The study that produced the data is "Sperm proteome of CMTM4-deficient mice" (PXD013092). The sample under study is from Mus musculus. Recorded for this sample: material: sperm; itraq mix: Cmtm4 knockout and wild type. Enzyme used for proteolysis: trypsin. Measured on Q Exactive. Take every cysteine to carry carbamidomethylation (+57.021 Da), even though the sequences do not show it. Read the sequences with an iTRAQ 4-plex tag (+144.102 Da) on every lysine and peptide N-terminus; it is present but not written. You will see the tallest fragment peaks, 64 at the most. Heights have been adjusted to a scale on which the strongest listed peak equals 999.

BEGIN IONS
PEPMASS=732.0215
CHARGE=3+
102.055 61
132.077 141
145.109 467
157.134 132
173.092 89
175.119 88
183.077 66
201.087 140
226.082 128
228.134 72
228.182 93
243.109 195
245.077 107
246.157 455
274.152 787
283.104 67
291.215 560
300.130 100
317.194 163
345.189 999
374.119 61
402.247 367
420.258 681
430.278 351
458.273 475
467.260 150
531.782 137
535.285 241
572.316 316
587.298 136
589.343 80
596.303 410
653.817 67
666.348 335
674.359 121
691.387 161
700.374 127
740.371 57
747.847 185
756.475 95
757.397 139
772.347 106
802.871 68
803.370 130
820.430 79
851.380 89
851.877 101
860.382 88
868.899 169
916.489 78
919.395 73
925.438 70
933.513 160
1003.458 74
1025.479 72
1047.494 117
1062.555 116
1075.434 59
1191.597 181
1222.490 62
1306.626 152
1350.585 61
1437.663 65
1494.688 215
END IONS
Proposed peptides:
1) EAINQGMDEELERDEK (99%)
Modified residues: only the fixed ones
Mass error: -1.7 ppm
Explained intensity: 82%
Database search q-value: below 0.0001
Source protein: Pyruvate dehydrogenase E1 component subunit beta, mitochondrial (Pdhb, Q9D051)
Protein positions: 37-52
Organism: Mus musculus
Order taken from the database: none
Fragment assignments: 291.215 y1 | 420.258 y2 | 535.285 y3 | 691.387 y4 | 820.430 y5 | 933.513 y6 | 467.260 y6(2+) | 1062.555 y7 | 531.782 y7(2+) | 1191.597 y8 | 596.303 y8(2+) | 1306.626 y9 | 653.817 y9(2+) | 1437.663 y10 | 1494.688 y11 | 747.847 y11(2+) | 868.899 y13(2+) | 925.438 y14(2+) | 274.152 b1 | 345.189 b2 | 458.273 b3 | 572.316 b4 | 700.374 b5 | 757.397 b6 | 1003.458 b8 | 402.247 y2-H2O | 674.359 y4-NH3 | 916.489 y6-NH3 | 587.298 y8-H2O(2+) | 802.871 y12-H2O(2+) | 803.370 y12-NH3(2+) | 860.382 y13-NH3(2+) | 740.371 b6-NH3 | 246.157 a1 | 317.194 a2 | 430.278 a3 | 228.134 internal IN | 243.109 internal NQ | 245.077 internal DE | 300.130 internal NQG | 374.119 internal DEE | 102.055 imm(E) | 145.109 whole tag